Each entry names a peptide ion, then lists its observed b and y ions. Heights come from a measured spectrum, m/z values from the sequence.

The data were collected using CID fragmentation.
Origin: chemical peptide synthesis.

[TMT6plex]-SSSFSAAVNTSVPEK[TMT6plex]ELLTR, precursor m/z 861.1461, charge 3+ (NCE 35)
1714.990;10 = y13, 1615.922;60 = y12, 1593.796;20 = b14, 1501.879;40 = y11, 1400.831;80 = y10, 1367.700;60 = b12, 1313.799;80 = y9, 1268.632;50 = b11,
1214.731;999 = y8, 1204.160;140 = b19^2+, 1181.600;60 = b10, 1153.636;80 = b18^2+, 1133.118;130 = y19^2+, 1117.678;30 = y7, 1097.094;50 = b17^2+, 1089.602;70 = y18^2+,
1080.552;90 = b9, 1046.086;50 = y17^2+, 1040.552;220 = b16^2+, 988.635;60 = y6, 976.030;40 = b15^2+, 972.552;100 = y16^2+, 966.509;330 = b8, 929.036;50 = y15^2+,
893.517;60 = y14^2+, 867.441;390 = b7, 808.464;110 = y12^2+, 796.404;290 = b6, 751.443;140 = y11^2+, 725.367;140 = b5, 700.919;100 = y10^2+, 657.403;90 = y9^2+,
638.335;100 = b4, 631.377;50 = y5, 607.869;280 = y8^2+, 559.343;20 = y7^2+, 502.335;110 = y4, 494.821;110 = y6^2+, 491.266;70 = b3, 404.234;30 = b2,
389.251;90 = y3, 317.202;20 = b1, 276.167;10 = y2

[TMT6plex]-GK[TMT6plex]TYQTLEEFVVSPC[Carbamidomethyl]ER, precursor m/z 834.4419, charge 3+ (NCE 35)
1508.836;20 = b9, 1465.699;40 = y12, 1379.793;20 = b8, 1364.651;30 = y11, 1251.567;140 = y10, 1250.751;20 = b7, 1164.103;60 = b16^2+, 1137.667;90 = b6,
1122.525;120 = y9, 1108.067;30 = y16^2+, 1099.582;20 = b15^2+, 1036.619;50 = b5, 1019.567;10 = b14^2+, 993.482;230 = y8, 971.040;70 = b13^2+, 929.438;30 = y15^2+,
927.524;330 = b12^2+, 908.561;30 = b4, 877.990;649 = b11^2+, 846.414;200 = y7, 797.383;110 = y13^2+, 754.922;999 = b9^2+, 747.345;410 = y6, 745.497;50 = b3,
733.353;50 = y12^2+, 690.400;320 = b8^2+, 682.829;20 = y11^2+, 648.277;320 = y5, 644.450;30 = b2, 626.287;90 = y10^2+, 625.879;190 = b7^2+, 569.337;210 = b6^2+,
561.245;180 = y4, 518.813;140 = b5^2+, 497.245;20 = y8^2+, 464.192;20 = y3, 454.784;50 = b4^2+, 373.252;10 = b3^2+

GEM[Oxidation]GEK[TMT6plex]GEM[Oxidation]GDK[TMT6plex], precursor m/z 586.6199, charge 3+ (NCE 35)
1063.493;83 = b8, 934.450;56 = b7, 881.424;361 = y6, 877.429;139 = b6, 824.402;56 = y5, 786.394;139 = y10^2+, 712.876;611 = y9^2+, 695.360;694 = y4,
691.792;139 = b11^2+, 684.366;194 = y8^2+, 634.278;83 = b10^2+, 619.844;639 = y7^2+, 605.768;527 = b9^2+, 548.324;999 = y3, 532.250;333 = b8^2+, 520.171;139 = b5,
491.303;333 = y2, 467.729;83 = b7^2+, 441.215;139 = y6^2+, 439.218;222 = b6^2+, 412.705;56 = y5^2+, 391.128;28 = b4, 376.276;444 = y1, 348.183;222 = y4^2+,
334.107;167 = b3

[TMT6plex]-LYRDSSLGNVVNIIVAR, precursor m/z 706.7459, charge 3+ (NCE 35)
1456.812;10 = y14, 1433.795;20 = b11, 1341.785;110 = y13, 1334.727;30 = b10, 1254.753;40 = y12, 1235.658;60 = b9, 1167.721;20 = y11, 1121.615;20 = b8,
1064.594;30 = b7, 1054.637;150 = y10, 997.615;80 = y9, 972.559;290 = b16^2+, 951.510;20 = b6, 937.041;210 = b15^2+, 888.492;230 = y16^2+, 887.507;340 = b14^2+,
883.572;160 = y8, 864.478;20 = b5, 830.965;390 = b13^2+, 806.960;20 = y15^2+, 784.504;539 = y7, 777.446;50 = b4, 774.423;539 = b12^2+, 728.910;30 = y14^2+,
717.401;150 = b11^2+, 685.436;999 = y6, 671.396;70 = y13^2+, 667.867;749 = b10^2+, 662.419;50 = b3, 618.333;569 = b9^2+, 584.364;20 = y11^2+, 571.393;140 = y5,
561.311;90 = b8^2+, 532.801;80 = b7^2+, 527.822;20 = y10^2+, 506.318;50 = b2, 476.258;50 = b6^2+, 458.309;170 = y4, 442.290;40 = y8^2+, 432.742;50 = b5^2+,
392.756;20 = y7^2+, 389.226;260 = b4^2+, 345.224;50 = y3, 343.254;60 = b1, 331.713;30 = b3^2+, 246.156;20 = y2, 229.658;10 = y4^2+